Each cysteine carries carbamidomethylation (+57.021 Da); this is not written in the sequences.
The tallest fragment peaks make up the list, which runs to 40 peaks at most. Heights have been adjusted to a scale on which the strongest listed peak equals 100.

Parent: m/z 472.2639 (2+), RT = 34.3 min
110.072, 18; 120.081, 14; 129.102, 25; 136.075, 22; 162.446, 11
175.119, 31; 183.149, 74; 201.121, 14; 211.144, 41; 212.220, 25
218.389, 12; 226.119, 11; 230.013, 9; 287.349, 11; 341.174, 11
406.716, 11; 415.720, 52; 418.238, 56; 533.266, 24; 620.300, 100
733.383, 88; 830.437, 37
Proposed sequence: IPLSDGSVR 99%
Formula: C40H70N12O14; Precursor mass error: -0.2 ppm; Cleavages seen: 6 of 8; Protein: Aldose 1-epimerase (galM, P0A9C3); Location: 42-50; Stretches of unproven order: G6-V8
Marked peaks: 620.300 y(6)+ | 733.383 y(7)+ | 183.149 a(2)+ | 418.238 y(4)+ | 415.720 y(8)++ | 211.144 b(2)+ | 830.437 y(8)+ | 175.119 y(1)+ | 533.266 y(5)+ | 201.121 internal-LS | 406.716 y(8)-H2O++

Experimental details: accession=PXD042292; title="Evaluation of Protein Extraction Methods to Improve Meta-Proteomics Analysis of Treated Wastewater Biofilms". Protease used: trypsin. Tandem mass spectra were obtained on Q Exactive HF.